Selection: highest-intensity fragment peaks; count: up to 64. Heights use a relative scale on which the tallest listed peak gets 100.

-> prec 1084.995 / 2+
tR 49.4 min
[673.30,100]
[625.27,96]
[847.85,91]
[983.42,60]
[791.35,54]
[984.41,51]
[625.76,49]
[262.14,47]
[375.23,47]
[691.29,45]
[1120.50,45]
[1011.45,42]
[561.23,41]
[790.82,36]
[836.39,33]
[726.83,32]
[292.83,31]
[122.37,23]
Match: TREGNDFYHEMAEGGVLDK selected as M+1, probability 99%
Precursor neutral mass: 2167.975 Da (M+1 peak) | Residues the ladder does not order: T1-D6, F7-Y8, M11-E13
Marked peaks:
[673.30,100] (b6)
[625.27,96] (b10++)
[847.85,91] (b15++)
[983.42,60] (b8)
[791.35,54] (unknown)
[984.41,51] (unknown)
[625.76,49] (unknown)
[262.14,47] (y2)
[375.23,47] (y3)
[691.29,45] (unknown)
[1120.50,45] (b9)
[1011.45,42] (b18++)
[561.23,41] (unknown)
[790.82,36] (b13++)
[836.39,33] (unknown)
[726.83,32] (unknown)
[292.83,31] (unknown)
[122.37,23] (unknown)

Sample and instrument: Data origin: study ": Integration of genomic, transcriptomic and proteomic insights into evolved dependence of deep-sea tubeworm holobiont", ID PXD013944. Experimental condition: organism: Paraescarpia echinospica with endosymbiont; material: trophosome; setting: deep-sea cold seep. enzyme=trypsin. Mass spectrometer used: LTQ Orbitrap.